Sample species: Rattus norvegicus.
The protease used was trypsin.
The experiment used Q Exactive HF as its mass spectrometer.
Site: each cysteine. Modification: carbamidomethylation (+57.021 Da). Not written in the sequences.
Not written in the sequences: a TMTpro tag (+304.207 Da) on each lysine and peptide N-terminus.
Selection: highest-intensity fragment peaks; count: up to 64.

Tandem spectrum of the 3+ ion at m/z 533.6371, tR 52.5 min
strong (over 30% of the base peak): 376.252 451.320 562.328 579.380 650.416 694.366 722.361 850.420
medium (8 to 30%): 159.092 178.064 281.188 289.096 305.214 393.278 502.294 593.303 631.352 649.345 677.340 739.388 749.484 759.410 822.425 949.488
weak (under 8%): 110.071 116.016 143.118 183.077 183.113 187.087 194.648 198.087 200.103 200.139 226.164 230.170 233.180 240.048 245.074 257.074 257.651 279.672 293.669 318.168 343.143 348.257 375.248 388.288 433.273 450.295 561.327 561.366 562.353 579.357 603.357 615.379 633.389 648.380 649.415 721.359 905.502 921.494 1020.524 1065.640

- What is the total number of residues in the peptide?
  Peptide length = 8 residues.

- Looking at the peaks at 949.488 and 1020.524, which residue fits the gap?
  The distance between the peaks is 71.036, which fits the residue mass of alanine (A), 71.037.

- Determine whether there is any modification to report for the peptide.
  No.

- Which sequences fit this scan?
  AWCQVAQK
Assignment confidence: almost certain

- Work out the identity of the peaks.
  159.092 is W immonium, 200.103 is internal-AQ, 226.164 is y1(2+), 289.096 is internal-CQ, 305.214 is whole tag, 348.257 is a1, 375.248 is y4(2+), 376.252 is b1, 451.320 is y1, 561.366 is y2-H2O, 562.328 is b2, 562.353 is y2-NH3, 579.380 is y2, 633.389 is y3-NH3, 650.416 is y3, 694.366 is a3, 722.361 is b3, 749.484 is y4, 822.425 is a4, 850.420 is b4, 921.494 is a5, 949.488 is b5, 1020.524 is b6

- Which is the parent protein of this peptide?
  Glutamate decarboxylase 2 (Gad2, Q05683), residues 28 to 35.

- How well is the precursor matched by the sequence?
  Theoretical m/z 533.6371; mass error -0.1 ppm.